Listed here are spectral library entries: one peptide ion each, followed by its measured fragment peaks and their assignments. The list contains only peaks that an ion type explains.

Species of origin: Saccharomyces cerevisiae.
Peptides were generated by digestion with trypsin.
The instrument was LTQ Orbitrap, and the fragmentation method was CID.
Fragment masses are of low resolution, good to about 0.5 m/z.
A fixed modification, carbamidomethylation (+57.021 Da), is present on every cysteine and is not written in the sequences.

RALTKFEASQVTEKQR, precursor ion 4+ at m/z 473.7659
303.2 | 84 y(2)+
341.2 | 88 b(3)+
359.4 | 169 b(6)++
424.1 | 158 b(7)++
431.4 | 145 y(3)+
442.4 | 190 b(4)+
443.4 | 34 b(4)+ M+1
445.1 | 122 y(7)++ or b(12)+++
459.5 | 114 b(8)++
488.5 | 174 y(8)++
524.0 | 999 y(9)++
560.4 | 183 y(4)+
561.5 | 51 y(4)+ M+1
567.1 | 155 b(10)++
570.5 | 544 b(5)+
571.5 | 110 b(5)+ M+1
588.5 | 700 y(10)++
616.6 | 78 b(11)++
661.8 | 594 y(11)++
760.5 | 61 y(6)+
Match confidence: 99%

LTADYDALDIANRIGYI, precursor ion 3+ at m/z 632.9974
295.2 | 44 y(2)+
352.2 | 64 y(3)+
465.4 | 80 y(4)+
581.8 | 44 b(11)++
708.1 | 75 b(13)-H2O++
717.0 | 467 b(13)++
735.5 | 60 y(6)+
736.6 | 25 y(6)+ M+1
764.5 | 90 b(14)-H2O++
773.5 | 607 b(14)++
801.9 | 350 b(15)++
833.1 | 21 y(15)-H2O++
863.4 | 16 b(8)+
874.7 | 200 b(16)-H2O++
883.6 | 999 b(16)++
978.4 | 33 b(9)+
Match confidence: 99%

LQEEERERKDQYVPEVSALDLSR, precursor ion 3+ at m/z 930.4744
375.3 | 153 y(3)+
600.1 | 177 b(9)++
657.4 | 765 b(10)++ or y(6)-NH3+
721.3 | 130 b(11)++ or y(18)+++
761.5 | 37 y(7)+
764.5 | 121 y(19)+++
785.5 | 30 b(6)+
802.8 | 64 b(12)++
807.4 | 130 y(20)+++
852.7 | 361 b(13)++
860.6 | 134 y(8)+ or y(15)++
914.4 | 97 b(7)+
915.4 | 43 b(7)+ M+1
965.5 | 78 b(15)++
1086.6 | 352 y(10)+
1087.7 | 169 y(10)+ M+1
1185.6 | 36 y(11)+
1199.5 | 138 b(20)-H2O++ or b(20)-NH3++
1208.4 | 999 b(20)++
1308.4 | 37 b(22)++
1348.7 | 30 y(12)+
1459.8 | 220 y(13)-NH3+
1460.8 | 148 y(13)-NH3+ M+1
1476.8 | 220 y(13)+
1477.8 | 114 y(13)+ M+1
1591.8 | 37 y(14)+
Match confidence: 99%